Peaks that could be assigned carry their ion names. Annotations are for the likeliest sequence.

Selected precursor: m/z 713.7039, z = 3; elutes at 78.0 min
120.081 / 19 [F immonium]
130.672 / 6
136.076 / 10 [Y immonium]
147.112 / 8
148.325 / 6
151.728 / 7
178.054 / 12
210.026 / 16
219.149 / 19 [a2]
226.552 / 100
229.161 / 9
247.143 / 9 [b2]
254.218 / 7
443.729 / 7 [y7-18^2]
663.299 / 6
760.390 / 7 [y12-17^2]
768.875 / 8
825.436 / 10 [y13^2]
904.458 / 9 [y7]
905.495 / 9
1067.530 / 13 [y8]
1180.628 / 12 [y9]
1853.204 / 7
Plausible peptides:
* VFNELQEVLYEKETLER (very likely, 90%)
Modifications: none
Calculated monoisotopic mass: 2138.0895 Da
Error: +0.1 ppm
Backbone bonds with an ion: 5 of 16
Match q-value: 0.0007
Observed mass: 2138.090 Da
Order not shown by the fragments: V1-F2, N3-E4, L5-V8, E11-R17

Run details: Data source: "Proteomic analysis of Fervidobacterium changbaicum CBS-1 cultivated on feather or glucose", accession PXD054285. The sample was taken from Fervidobacterium changbaicum. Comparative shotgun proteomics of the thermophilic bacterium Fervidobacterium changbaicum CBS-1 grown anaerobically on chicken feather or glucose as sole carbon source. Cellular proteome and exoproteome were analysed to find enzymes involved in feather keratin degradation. Bead-beating protein extraction, short SDS-PAGE migration, single band excision, cysteine alkylation, trypsin digestion; Exploris 480 data-dependent acquisition, label-free spectral counting. Sample details: strain: CBS-1; genome: CP026721. Protein cleavage by trypsin. Spectrometer: Orbitrap Exploris 480.